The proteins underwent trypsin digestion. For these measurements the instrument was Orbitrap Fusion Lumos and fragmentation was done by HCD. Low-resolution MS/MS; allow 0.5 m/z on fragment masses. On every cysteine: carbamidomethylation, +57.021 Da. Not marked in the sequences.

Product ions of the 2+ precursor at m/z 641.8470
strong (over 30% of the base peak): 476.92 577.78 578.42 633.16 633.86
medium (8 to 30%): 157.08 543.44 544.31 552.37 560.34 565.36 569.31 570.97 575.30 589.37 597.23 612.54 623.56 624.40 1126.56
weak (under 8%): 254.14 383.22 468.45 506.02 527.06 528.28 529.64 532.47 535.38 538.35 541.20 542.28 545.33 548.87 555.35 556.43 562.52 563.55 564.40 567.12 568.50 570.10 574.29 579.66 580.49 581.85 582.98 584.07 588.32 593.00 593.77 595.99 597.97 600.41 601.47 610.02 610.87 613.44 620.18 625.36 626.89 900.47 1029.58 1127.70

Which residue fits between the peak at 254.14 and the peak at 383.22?
Peak-to-peak difference 129.08; matches glutamate (E), residue mass 129.04.

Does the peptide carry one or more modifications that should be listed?
None.

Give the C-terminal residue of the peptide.
K = lysine.

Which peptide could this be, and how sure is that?
RPEASSPARPSK
P(correct): 98%

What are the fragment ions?
254.14: b2
383.22: b3
476.92: b9++
633.16: precursor-H2O++
900.47: y9
1029.58: y10
1126.56: y11
1127.70: y11 M+1

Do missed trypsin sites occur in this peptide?
None were missed.

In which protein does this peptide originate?
Receptor-type tyrosine-protein phosphatase N2 (PTPRN2, Q92932), residues 119 to 130.

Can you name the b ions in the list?
b2, b3 and b9.